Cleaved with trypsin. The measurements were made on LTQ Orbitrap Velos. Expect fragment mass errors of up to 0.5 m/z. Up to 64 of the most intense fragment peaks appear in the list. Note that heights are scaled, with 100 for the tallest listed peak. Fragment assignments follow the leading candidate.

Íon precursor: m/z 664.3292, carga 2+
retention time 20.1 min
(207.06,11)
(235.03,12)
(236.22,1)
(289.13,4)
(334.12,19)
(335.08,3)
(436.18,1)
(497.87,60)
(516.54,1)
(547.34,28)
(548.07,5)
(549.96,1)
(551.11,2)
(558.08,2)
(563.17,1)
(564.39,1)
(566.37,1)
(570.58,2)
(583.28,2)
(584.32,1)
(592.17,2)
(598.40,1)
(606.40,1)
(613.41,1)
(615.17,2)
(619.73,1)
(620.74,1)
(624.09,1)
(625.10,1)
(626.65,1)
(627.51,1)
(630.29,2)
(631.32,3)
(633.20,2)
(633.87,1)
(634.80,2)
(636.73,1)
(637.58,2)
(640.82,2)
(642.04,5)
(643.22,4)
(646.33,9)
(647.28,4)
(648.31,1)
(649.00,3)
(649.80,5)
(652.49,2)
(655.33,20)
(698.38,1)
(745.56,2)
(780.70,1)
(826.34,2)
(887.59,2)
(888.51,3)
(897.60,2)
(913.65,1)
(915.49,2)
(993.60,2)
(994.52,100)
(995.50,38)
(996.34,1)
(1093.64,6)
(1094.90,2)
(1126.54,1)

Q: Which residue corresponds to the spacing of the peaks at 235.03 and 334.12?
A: Taking the difference yields 99.09, in agreement with valine (V), residue mass 99.07.

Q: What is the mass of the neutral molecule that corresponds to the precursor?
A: Result 1326.644 Da; calc: (m/z − 1.00728) × 2.

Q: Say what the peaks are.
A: y5 at 583.28, y9 at 994.52, y9^2+ at 497.87, y10 at 1093.64, y10^2+ at 547.34, b2 at 235.03, b3 at 334.12, b6 at 630.29, b9 at 993.60, a2 at 207.06, p-H2O^2+ at 655.33, y9 iso1 at 995.50

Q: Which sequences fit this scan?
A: SFVPAQDFTTSK, 99%